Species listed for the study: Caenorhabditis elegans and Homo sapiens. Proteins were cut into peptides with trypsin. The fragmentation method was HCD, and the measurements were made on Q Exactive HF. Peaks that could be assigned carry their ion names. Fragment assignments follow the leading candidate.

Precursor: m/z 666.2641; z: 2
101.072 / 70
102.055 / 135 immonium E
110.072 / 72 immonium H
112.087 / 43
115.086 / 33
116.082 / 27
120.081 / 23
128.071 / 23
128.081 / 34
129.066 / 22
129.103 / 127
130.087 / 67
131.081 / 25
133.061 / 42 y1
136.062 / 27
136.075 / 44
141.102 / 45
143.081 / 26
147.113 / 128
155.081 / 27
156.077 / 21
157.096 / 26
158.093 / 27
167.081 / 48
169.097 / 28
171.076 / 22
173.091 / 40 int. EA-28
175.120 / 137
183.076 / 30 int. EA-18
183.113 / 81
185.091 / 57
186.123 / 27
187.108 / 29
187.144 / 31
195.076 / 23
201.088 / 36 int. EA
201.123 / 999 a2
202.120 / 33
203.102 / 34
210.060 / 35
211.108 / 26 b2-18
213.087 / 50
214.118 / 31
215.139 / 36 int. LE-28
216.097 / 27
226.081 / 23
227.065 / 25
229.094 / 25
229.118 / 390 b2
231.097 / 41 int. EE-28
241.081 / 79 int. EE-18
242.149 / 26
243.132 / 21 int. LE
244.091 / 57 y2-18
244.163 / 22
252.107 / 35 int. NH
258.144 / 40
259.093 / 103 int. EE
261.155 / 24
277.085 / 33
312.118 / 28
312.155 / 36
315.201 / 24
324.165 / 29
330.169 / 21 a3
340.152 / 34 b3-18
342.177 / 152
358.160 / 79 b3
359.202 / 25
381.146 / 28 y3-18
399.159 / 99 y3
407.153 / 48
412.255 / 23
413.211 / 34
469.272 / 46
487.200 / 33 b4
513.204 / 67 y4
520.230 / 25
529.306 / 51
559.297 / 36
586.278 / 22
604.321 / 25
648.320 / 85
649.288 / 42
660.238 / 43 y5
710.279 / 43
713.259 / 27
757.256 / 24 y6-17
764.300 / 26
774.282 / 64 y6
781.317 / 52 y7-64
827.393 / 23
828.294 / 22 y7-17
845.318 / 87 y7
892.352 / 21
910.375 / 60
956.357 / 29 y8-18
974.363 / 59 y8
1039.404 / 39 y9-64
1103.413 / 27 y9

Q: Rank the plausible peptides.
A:
1. DLEEANM(+15.99)NHEN (99%)